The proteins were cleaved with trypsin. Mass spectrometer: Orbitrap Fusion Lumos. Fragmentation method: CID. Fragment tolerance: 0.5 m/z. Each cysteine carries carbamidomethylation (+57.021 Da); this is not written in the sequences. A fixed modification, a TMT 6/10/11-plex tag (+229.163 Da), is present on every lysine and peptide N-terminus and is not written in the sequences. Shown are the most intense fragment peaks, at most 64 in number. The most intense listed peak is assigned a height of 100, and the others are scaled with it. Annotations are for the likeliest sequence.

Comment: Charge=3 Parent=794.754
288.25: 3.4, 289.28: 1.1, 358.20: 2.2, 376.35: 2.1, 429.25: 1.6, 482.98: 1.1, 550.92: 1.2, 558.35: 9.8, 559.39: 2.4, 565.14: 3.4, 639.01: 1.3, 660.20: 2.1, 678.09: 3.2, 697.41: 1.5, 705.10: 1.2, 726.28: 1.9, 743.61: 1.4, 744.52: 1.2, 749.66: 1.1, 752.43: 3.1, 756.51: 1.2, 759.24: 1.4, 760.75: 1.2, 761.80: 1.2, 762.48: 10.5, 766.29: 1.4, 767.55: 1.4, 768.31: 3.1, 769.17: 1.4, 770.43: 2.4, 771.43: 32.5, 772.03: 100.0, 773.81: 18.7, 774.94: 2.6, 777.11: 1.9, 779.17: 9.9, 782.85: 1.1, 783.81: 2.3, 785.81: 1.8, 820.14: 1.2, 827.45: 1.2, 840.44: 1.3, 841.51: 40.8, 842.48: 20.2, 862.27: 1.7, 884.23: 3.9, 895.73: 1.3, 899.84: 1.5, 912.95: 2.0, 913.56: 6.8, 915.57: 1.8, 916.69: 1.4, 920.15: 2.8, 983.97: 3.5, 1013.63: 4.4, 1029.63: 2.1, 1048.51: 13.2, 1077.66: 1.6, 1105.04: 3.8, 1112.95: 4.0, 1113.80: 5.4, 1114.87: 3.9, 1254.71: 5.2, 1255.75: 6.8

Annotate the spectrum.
[(288.25, "y2"), (1254.71, "y10"), (771.43, "y12^2+"), (912.95, "y15^2+"), (358.20, "b1"), (558.35, "b3"), (841.51, "b6"), (678.09, "b10^2+"), (884.23, "b13^2+"), (1048.51, "b16^2+"), (762.48, "y12-H2O^2+"), (559.39, "b3 iso1"), (842.48, "b6 iso1")]

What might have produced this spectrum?
QAEPADMRPEIWIAQELR
Conf.: 99%

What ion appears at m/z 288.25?
m/z 288.25 is assigned as y2, that is, the last 2 residues (LR), charge 1+.

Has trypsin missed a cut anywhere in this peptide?
None were missed.